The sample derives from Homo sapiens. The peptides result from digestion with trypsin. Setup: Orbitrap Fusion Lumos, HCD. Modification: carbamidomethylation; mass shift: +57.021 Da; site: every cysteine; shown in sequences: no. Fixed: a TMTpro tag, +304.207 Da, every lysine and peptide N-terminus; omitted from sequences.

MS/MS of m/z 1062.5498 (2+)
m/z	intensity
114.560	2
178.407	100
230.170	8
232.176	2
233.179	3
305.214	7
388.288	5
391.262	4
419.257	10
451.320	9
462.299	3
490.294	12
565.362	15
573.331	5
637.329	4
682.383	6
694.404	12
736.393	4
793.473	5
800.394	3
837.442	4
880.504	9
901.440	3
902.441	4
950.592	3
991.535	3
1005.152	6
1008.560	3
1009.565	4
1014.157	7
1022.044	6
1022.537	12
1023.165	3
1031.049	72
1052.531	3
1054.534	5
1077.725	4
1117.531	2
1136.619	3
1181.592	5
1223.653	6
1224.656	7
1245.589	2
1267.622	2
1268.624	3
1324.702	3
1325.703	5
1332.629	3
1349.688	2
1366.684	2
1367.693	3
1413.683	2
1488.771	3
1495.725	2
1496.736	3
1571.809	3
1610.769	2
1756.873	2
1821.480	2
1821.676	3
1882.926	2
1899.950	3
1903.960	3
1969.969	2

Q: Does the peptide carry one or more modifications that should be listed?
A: Yep: oxidation on M3.

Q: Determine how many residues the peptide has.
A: Residues: 13.

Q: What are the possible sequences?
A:
  NAM[Oxidation]YTSQQSVENK (firm, 99%)

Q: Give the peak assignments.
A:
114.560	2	none
178.407	100	none
230.170	8	none
232.176	2	none
233.179	3	none
305.214	7	whole tag
388.288	5	none
391.262	4	a1
419.257	10	b1
451.320	9	y1
462.299	3	a2
490.294	12	b2
565.362	15	y2
573.331	5	b3-CH4SO
637.329	4	b3
682.383	6	none
694.404	12	y3
736.393	4	b4-CH4SO
793.473	5	y4
800.394	3	b4
837.442	4	b5-CH4SO
880.504	9	y5
901.440	3	b5
902.441	4	none
950.592	3	none
991.535	3	y6-NH3
1005.152	6	none
1008.560	3	y6
1009.565	4	none
1014.157	7	none
1022.044	6	none
1022.537	12	none
1023.165	3	none
1031.049	72	none
1052.531	3	b7-CH4SO
1054.534	5	none
1077.725	4	none
1117.531	2	none
1136.619	3	y7
1181.592	5	none
1223.653	6	y8
1224.656	7	y8 isotope
1245.589	2	none
1267.622	2	b9-CH4SO
1268.624	3	b9-CH4SO isotope
1324.702	3	y9
1325.703	5	y9 isotope
1332.629	3	none
1349.688	2	none
1366.684	2	b10-CH4SO
1367.693	3	b10-CH4SO isotope
1413.683	2	none
1488.771	3	none
1495.725	2	b11-CH4SO
1496.736	3	b11-CH4SO isotope
1571.809	3	none
1610.769	2	none
1756.873	2	none
1821.480	2	none
1821.676	3	none
1882.926	2	none
1899.950	3	none
1903.960	3	none
1969.969	2	none

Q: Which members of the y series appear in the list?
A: y1, y2, y3, y4, y5, y6, y7, y8 and y9.

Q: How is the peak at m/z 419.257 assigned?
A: The ion at m/z 419.257 is b1, corresponding to the first residue (N), charge 1+.

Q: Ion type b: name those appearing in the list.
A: b1, b2, b3, b4 and b5.

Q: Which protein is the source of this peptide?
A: Tetratricopeptide repeat protein 28 (TTC28, Q96AY4), residues 1762 to 1774.